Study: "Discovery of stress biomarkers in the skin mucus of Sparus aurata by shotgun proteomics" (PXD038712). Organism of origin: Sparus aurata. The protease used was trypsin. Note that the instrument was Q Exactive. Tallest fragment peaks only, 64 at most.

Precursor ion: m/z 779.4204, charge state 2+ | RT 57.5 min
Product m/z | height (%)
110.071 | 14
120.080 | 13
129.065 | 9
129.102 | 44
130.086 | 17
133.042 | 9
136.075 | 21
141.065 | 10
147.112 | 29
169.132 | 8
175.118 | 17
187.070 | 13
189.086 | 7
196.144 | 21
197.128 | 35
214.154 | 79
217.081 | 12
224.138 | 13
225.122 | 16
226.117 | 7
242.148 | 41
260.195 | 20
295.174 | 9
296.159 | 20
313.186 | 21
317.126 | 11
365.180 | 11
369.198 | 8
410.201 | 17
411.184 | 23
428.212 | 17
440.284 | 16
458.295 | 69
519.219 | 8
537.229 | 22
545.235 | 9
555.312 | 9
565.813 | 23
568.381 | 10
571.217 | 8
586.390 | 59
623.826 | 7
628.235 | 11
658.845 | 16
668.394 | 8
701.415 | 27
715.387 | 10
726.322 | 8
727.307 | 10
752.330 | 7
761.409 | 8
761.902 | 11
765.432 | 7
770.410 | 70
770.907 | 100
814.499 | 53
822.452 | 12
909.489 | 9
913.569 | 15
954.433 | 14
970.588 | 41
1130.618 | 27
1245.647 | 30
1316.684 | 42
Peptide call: QLADC(cam)GVLDKPTLK
Assignment confidence: confident, 99%
Mods: carbamidomethylation on C5 | Explained intensity: 77% | Backbone bonds with an ion: 12 of 13 | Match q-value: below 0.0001 | Protein match: Desmoplakin b (LOC115591463, A0A671W225) | Taxon: Sparus aurata | Observed mass: 1556.826 Da
Fragment annotation: y1 +K = 147.112 | y2 +L = 260.195 | y4 +PT = 458.295 | y5 +K = 586.390 | y6 +D = 701.415 | y7 +L = 814.499 | y8 +V = 913.569 | y9 +G = 970.588 | y10 +C(cam) = 1130.618 | y10++ = 565.813 | y11 +D = 1245.647 | y12 +A = 1316.684 | y12++ = 658.845 | y13++ +L = 715.387 | b2 +QL = 242.148 | b3 +A = 313.186 | b4 +D = 428.212 | y1-H2O = 129.102 | y1-NH3 = 130.086 | y4-H2O = 440.284 | y5-H2O = 568.381 | b2-H2O = 224.138 | b2-NH3 = 225.122 | b3-H2O = 295.174 | b3-NH3 = 296.159 | b4-H2O = 410.201 | b4-NH3 = 411.184 | b5-NH3 = 571.217 | b6-NH3 = 628.235 | b7-H2O = 726.322 | b7-NH3 = 727.307 | b9-H2O = 954.433 | a2 = 214.154 | precursor-H2O++ = 770.410 | precursor-NH3++ = 770.907 | internal AD = 187.070 | internal C(cam)GV = 317.126 | immonium C(cam) = 133.042